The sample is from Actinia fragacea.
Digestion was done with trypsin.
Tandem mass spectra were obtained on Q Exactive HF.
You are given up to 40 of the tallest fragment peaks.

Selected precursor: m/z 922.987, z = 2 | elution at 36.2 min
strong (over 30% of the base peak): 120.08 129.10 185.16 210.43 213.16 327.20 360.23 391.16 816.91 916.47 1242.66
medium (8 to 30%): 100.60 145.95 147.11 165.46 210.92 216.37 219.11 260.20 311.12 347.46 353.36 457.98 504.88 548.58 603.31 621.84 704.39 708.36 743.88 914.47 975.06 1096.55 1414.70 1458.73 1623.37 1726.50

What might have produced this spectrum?
VLFAGDPTKPDTTNQIK
Probability: 0.90

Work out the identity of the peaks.
1242.66 (y11) | 916.47 (y8) | 213.16 (b2) | 816.91 (y15(2+)) | 327.20 (internal-PTK) | 360.23 (b3) | 391.16 (internal-FAGD) | 120.08 (immonium F) | 129.10 (y1-18) | 185.16 (a2) | 1414.70 (y13) | 603.31 (b6) | 260.20 (y2) | 621.84 (y11(2+)) | 704.39 (y6) | 219.11 (internal-FA) | 147.11 (y1) | 914.47 (parent-17(2+))

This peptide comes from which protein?
Uncharacterized protein LOC116291022 (LOC116291022, A0A6P8HMX1, Actinia tenebrosa), residues 73 to 89.

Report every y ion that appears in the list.
y1, y2, y6, y8, y11, y13 and y15.